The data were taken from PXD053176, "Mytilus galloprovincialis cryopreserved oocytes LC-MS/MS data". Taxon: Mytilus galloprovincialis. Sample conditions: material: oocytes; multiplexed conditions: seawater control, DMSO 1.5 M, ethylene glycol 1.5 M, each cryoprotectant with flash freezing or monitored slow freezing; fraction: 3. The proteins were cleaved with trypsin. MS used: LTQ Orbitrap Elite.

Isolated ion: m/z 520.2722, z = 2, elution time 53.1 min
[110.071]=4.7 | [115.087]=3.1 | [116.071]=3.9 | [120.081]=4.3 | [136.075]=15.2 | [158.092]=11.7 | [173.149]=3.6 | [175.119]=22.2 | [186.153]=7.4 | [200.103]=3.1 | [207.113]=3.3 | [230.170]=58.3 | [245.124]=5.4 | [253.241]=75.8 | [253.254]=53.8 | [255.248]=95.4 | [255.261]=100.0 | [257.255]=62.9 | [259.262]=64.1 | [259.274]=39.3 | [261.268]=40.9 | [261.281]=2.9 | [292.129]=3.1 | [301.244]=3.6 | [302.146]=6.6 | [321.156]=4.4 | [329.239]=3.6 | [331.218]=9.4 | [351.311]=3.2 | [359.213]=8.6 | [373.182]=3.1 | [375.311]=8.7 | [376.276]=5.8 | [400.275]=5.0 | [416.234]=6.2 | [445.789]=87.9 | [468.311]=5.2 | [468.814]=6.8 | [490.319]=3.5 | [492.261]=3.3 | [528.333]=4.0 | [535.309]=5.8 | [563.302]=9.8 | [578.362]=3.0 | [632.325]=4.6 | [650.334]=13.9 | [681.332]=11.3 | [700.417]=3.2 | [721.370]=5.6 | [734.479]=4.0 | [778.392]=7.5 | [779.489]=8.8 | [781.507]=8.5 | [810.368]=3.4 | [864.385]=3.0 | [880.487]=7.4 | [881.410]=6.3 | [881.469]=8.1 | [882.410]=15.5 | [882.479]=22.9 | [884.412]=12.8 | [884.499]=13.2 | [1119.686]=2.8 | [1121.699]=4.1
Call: [TMT6plex]-EGFSAGSR (90%)
Formula: C41[13C]4H71N12[15N]O15
Calculated mass: 1038.5297 Da
Mass error: +0.1 ppm
Intensity explained: 19%
Backbone bonds with an ion: 7 of 7
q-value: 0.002
Protein's organism: Mytilus galloprovincialis
Residues the ladder does not order: none
Peak identities: {"175.119": "y1", "681.332": "y7", "359.213": "b1", "416.234": "b2", "563.302": "b3", "650.334": "b4", "721.370": "b5", "778.392": "b6", "158.092": "y1-NH3", "245.124": "y2-NH3", "302.146": "y3-NH3", "373.182": "y4-NH3", "632.325": "b4-H2O", "331.218": "a1", "535.309": "a3", "120.081": "imm F", "230.170": "cleaved tag"}